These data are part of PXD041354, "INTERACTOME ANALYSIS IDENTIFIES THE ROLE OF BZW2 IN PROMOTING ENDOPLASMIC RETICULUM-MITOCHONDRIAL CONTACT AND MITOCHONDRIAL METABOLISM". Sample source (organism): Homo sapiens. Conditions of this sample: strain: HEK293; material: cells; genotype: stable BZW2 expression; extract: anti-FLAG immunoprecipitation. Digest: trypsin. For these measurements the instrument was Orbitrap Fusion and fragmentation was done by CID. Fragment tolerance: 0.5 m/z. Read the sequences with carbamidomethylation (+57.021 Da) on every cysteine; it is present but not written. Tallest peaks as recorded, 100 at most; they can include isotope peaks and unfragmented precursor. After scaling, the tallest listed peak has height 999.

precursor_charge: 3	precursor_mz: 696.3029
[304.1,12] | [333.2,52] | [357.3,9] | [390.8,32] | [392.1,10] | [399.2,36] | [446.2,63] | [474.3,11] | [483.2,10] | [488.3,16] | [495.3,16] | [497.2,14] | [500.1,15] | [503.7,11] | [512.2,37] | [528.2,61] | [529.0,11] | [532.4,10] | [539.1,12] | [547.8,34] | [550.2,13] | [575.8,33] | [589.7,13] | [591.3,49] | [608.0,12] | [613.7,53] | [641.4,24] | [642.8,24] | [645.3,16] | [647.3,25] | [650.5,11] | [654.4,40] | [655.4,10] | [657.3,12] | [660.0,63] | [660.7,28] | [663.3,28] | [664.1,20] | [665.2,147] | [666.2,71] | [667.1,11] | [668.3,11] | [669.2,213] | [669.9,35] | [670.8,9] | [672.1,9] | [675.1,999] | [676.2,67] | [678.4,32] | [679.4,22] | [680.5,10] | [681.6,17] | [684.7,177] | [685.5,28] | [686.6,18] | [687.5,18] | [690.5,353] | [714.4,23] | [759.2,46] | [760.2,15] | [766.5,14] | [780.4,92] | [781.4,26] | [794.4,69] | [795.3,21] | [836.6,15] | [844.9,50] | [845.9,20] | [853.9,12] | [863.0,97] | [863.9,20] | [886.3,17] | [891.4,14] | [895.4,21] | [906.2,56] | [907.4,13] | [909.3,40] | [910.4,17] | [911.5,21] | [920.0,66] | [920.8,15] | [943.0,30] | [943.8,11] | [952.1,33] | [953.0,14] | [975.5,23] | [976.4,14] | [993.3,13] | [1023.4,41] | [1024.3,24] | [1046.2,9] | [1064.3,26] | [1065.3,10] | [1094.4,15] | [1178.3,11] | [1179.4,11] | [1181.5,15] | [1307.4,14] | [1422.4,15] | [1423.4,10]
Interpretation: M[+15.9949]TNHCVFSANEDHETIR[+10.0083]
How sure: 0.99
Modifications: oxidation on M1 and a heavy SILAC label on R17
Formula: C78[13C]6H129N23[15N]4O31S2
Theoretical neutral mass: 2085.8872 Da
Matched intensity: 40%
Cleavages seen: 15 of 16
From protein: eIF5-mimic protein 1 (BZW2, Q9Y6E2)
Location: 93-109
Identified fragments: 333.2 = y5^2+, 390.8 = y6^2+, 399.2 = y3, 512.2 = y8^2+, 528.2 = y4, 529.0 = y4 isotope, 547.8 = y9^2+, 591.3 = y10^2+, 654.4 = b11^2+, 660.0 = b5, 665.2 = y5, 666.2 = y5 isotope, 690.5 = precursor-H2O^3+, 714.4 = y12^2+, 759.2 = b6, 760.2 = b6 isotope, 780.4 = y6 or b13^2+, 794.4 = y13^2+, 844.9 = b14^2+, 863.0 = y14^2+, 895.4 = b15^2+, 906.2 = b7, 907.4 = b7 isotope, 909.3 = y7, 910.4 = y7 isotope, 920.0 = y15^2+, 952.1 = b16^2+, 1023.4 = y8, 1024.3 = y8 isotope, 1064.3 = b9, 1065.3 = b9 isotope